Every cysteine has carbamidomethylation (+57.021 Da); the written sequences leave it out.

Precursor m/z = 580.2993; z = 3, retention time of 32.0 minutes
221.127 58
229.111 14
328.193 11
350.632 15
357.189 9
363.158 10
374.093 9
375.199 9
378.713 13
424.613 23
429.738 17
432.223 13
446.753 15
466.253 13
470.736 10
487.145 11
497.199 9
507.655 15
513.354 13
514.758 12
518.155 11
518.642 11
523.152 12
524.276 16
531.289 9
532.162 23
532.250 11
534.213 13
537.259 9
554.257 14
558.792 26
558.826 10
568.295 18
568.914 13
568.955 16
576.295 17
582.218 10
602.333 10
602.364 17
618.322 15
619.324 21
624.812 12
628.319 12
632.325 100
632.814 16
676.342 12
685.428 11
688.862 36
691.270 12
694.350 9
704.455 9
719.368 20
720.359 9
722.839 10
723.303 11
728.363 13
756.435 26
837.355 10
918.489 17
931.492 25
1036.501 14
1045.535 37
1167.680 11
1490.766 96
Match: TFNLFANNNTTTRPK
Conf.: 99%
PTMs: none | Source protein: TonB-dependent receptor (CCNA_03574, A0A0H3CDQ6)
Annotated peaks:
602.364  y5+
931.492  y8+
466.253  y8++
1045.535  y9+
558.792  y10++
632.325  y11++
688.862  y12++
1490.766  y13+
694.350  b6+
1036.501  b9+
514.758  y9-NH3++
676.342  b6-H2O+
221.127  a2+
375.199  internal-FNL

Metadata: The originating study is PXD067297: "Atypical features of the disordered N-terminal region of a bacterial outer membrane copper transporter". The sample was taken from Caulobacter vibrioides NA1000. The sample: strain: NA1000; medium: PYE. Enzyme used for proteolysis: trypsin. These spectra were measured on timsTOF Pro.